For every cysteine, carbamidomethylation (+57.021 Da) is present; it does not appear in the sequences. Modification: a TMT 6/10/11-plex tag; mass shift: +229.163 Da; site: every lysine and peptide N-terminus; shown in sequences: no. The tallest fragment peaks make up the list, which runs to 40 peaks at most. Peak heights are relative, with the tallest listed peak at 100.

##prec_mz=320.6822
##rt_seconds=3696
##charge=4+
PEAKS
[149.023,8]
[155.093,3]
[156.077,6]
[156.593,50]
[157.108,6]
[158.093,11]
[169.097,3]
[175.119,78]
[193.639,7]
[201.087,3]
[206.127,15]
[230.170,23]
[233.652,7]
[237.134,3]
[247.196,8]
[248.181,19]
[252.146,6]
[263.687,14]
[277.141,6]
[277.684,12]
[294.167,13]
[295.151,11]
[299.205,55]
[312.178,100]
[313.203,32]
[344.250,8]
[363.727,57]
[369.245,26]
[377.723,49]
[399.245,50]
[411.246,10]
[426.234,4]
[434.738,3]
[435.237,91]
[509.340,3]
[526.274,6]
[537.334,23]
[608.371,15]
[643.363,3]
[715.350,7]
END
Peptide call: RPAAEDVHR (firm, 99%)
Modified residues: only the fixed ones | Calculated mass: 1278.6996 Da | Precursor error: +0.1 ppm | Explained intensity: 67% | Bond coverage: 7 of 8 | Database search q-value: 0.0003 | Protein match: Serine/threonine-protein kinase LMTK2 (LMTK2, Q8IWU2) | Species: Homo sapiens
Fragment matches: 312.178 -> y(2), 435.237 -> b(6)^2, 175.119 -> y(1), 156.593 -> y(2)^2, 377.723 -> b(5)^2, 313.203 -> b(4)^2, 537.334 -> b(3)-NH3, 230.170 -> whole tag, 608.371 -> b(4)-NH3, 206.127 -> y(3)^2, 294.167 -> y(2)-H2O, 277.684 -> b(3)^2, 158.093 -> y(1)-NH3, 295.151 -> y(2)-NH3, 411.246 -> y(3), 233.652 -> b(2)-NH3^2, 193.639 -> b(1)^2, 526.274 -> y(4), 157.108 -> y(1)-H2O, 426.234 -> b(6)-H2O^2, 169.097 -> internal-PA, 201.087 -> internal-AE, 237.134 -> internal-VH

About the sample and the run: Sample from Homo sapiens. The peptides come from proteins digested with trypsin. Spectra were acquired by HCD fragmentation; the instrument was Q Exactive.